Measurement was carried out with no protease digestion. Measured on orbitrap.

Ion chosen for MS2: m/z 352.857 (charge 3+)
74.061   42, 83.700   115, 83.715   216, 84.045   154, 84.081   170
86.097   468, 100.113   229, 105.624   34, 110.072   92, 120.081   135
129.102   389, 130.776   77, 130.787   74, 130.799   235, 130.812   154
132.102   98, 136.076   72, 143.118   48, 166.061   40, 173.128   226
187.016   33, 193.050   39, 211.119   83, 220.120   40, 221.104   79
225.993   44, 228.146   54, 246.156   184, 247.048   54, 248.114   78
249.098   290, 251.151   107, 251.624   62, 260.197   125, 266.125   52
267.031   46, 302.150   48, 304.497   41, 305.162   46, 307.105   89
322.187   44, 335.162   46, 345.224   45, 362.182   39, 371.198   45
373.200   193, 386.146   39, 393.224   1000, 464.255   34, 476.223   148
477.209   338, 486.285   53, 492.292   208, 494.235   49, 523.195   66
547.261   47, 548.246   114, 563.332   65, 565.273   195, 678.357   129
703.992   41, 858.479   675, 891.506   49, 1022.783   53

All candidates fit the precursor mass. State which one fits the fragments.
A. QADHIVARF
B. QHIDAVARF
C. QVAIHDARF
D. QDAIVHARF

(B)
b and y ions that find a matching peak: 4 for A, 8 for B, 2 for C and 2 for D.

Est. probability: 99%
Marked peaks:
imm. Q-NH3: 84.05
imm. L/I: 86.10
imm. H: 110.07
imm. F: 120.08
int(AR): 228.15
b2-H2O: 248.11
b2-NH3: 249.10
int(HI): 251.15
b2: 266.13
y2-NH3: 305.16
y2: 322.19
b3-NH3: 362.18
y3: 393.22
b4-H2O: 476.22
b4-NH3: 477.21
y4: 492.29
b4: 494.24
b5-H2O: 547.26
b5-NH3: 548.25
y5: 563.33
b5: 565.27
y6: 678.36